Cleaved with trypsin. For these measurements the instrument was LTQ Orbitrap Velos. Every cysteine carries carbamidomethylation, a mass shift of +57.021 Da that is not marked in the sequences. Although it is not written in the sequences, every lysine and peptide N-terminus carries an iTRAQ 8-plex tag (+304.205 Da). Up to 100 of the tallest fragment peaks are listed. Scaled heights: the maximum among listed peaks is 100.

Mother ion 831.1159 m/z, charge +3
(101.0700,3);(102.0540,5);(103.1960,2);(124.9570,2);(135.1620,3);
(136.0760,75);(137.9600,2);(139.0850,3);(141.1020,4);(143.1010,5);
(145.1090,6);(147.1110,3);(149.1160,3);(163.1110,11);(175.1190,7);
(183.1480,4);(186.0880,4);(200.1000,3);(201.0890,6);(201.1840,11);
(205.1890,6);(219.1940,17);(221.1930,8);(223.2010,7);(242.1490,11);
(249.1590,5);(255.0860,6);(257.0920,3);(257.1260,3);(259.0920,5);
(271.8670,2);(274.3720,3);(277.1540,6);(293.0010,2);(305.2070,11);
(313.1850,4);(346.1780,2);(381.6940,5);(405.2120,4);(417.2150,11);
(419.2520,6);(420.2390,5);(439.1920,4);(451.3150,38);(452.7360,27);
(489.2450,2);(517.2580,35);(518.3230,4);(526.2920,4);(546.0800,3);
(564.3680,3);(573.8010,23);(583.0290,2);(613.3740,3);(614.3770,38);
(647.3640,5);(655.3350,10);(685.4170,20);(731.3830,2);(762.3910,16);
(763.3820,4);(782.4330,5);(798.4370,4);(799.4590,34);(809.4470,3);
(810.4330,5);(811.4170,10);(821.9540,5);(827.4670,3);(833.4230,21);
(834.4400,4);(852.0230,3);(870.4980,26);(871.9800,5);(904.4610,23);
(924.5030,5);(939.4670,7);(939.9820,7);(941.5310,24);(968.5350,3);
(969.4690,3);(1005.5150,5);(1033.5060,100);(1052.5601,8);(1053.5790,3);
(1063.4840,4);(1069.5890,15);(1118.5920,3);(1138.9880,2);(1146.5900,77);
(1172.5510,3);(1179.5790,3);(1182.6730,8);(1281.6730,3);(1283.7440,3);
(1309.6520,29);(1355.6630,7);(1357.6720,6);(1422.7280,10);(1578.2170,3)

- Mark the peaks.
  451.3150 = y1 +K; 614.3770 = y2 +Y; 685.4170 = y3 +A; 799.4590 = y4 +N; 870.4980 = y5 +A; 941.5310 = y6 +A; 1069.5890 = y7 +Q; 1182.6730 = y8 +L; 419.2520 = b1 +N; 518.3230 = b2 +V; 647.3640 = b3 +E; 762.3910 = b4 +D; 833.4230 = b5 +A; 904.4610 = b6 +A; 1033.5060 = b7 +E; 1146.5900 = b8 +L; 1309.6520 = b9 +Y; 1422.7280 = b10 +L; 782.4330 = y4-NH3; 924.5030 = y6-NH3; 1052.5601 = y7-NH3; 1005.5150 = a7; 1118.5920 = a8; 186.0880 = internal AN; 200.1000 = internal QA; 242.1490 = internal LQ; 249.1590 = internal LY-CO; 277.1540 = internal LY; 313.1850 = internal LQA; 405.2120 = internal YLQ; 101.0700 = Q immonium; 102.0540 = E immonium; 136.0760 = Y immonium

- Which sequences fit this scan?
  NVEDAAELYLQAANAYK
Chance of being right: 99%
Runners-up: none found

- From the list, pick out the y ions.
  y1, y2, y3, y4, y5, y6, y7 and y8.

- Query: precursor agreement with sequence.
  The theoretical value, m/z 831.1145, yields a relative error of +1.7 ppm.

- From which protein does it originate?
  Uncharacterized protein (PTTT1_LOCUS22115, A0A8J9T2X3), residues 36 to 52.

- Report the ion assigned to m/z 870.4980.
  m/z 870.4980: y5, the last 5 residues (ANAYK), charge 1+.